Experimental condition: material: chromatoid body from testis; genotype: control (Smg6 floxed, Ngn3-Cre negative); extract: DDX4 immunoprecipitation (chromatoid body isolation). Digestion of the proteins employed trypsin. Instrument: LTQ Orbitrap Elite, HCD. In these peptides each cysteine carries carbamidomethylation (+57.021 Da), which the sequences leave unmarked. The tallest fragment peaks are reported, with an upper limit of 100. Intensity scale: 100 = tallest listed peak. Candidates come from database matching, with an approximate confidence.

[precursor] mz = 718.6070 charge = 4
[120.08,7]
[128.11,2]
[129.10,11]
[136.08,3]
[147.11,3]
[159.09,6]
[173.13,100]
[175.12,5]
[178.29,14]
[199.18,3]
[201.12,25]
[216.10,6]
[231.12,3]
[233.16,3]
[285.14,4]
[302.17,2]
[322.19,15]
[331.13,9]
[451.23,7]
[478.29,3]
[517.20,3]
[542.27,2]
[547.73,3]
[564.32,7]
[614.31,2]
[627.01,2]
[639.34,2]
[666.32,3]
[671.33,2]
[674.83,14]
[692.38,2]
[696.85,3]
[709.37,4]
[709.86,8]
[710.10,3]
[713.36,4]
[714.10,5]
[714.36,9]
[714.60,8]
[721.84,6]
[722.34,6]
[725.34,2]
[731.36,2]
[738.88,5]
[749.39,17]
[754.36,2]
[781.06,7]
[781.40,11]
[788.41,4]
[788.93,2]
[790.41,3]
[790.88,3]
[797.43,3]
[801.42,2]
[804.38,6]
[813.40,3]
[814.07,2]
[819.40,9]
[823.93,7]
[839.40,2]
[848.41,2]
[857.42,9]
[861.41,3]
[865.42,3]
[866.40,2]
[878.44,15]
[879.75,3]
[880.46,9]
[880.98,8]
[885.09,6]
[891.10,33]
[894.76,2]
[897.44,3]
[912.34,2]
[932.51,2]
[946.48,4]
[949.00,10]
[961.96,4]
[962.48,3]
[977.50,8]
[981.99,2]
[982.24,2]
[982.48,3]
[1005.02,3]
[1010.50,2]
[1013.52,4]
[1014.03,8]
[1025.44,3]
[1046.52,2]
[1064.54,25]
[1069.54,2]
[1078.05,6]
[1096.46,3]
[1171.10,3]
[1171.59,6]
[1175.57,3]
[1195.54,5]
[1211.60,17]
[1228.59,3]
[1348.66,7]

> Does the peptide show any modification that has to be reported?
Negative.

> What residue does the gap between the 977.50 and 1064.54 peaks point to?
Gap 87.04: serine (S), residue mass 87.03.

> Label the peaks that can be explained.
y1 +R at 175.12, y2 +F at 322.19, y3 +E at 451.23, y4 +L at 564.32, y5 +Q at 692.38, y6 +G at 749.39, y7 +E at 878.44, y8 +V at 977.50, y9 +S at 1064.54, y10 +F at 1211.60, y11 +H at 1348.66, y11^2 at 674.83, y12^2 +K at 738.88, y13^2 +V at 788.41, y14^2 +A at 823.93, y16^2 +HL at 949.00, y17^2 +E at 1013.52, y18^2 +E at 1078.05, y19^2 +W at 1171.10, y19^3 at 781.06, y20^2 +D at 1228.59, y20^3 at 819.40, y21^3 +N at 857.42, y22^3 +T at 891.10, y23^4 +L at 696.85, b2 +SL at 201.12, b3 +T at 302.17, y7-NH3 at 861.41, y9-H2O at 1046.52, y11-NH3^2 at 666.32, y17-NH3^2 at 1005.02, y18-NH3^2 at 1069.54, b9-H2O^2 at 547.73, a2 at 173.13, precursor-H2O^4 at 714.10, precursor-NH3^4 at 714.36, TN internal at 216.10, HF internal at 285.14, TND internal at 331.13, TNDW internal at 517.20, F immonium at 120.08, W immonium at 159.09, precursor-NH3^4+i at 714.60, y19^3+i at 781.40

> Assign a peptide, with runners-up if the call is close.
SLTNDWEEHLAVKHFSVEGQLEFR (0.99)